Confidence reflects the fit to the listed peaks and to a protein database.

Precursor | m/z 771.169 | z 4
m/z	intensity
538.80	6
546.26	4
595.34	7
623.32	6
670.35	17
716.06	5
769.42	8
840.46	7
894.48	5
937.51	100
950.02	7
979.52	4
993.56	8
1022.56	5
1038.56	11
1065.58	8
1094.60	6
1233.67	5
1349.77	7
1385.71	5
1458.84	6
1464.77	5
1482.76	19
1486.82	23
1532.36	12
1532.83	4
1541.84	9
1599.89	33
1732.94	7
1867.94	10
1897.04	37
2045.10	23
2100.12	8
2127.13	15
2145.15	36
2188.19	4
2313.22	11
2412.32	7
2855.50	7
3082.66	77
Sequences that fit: {"LLSH[+57.0215]C[+57.0215]LLVTLAAHLPAEFTPAVHASLDK": 0.50, "[+57.0215]-LLSHC[+57.0215]LLVTLAAHLPAEFTPAVHASLDK": 0.20}
Neutral mass: 3080.647 Da
Peak annotations for the first candidate: 937.51 y9; 1897.04 b17; 2145.15 b19; 1599.89 b14; 1486.82 b13; 1482.76 y14; 670.35 y6; 2127.13 b19-H2O; 1038.56 y10; 2313.22 b21; 993.56 b8; 769.42 y7; 1349.77 b12; 840.46 y8; 2855.50 y26; 2412.32 b22; 595.34 b10-H2O++; 1094.60 b9; 538.80 b9-H2O++; 1385.71 y13; 1464.77 y14-H2O; 894.48 b7; 1022.56 b18++; 546.26 internal PAEFT; 2188.19 y21

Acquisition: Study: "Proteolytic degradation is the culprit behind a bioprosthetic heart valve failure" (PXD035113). The origin of the sample is Homo sapiens. Enzymatic digestion was performed using trypsin. The instrument used was maXis.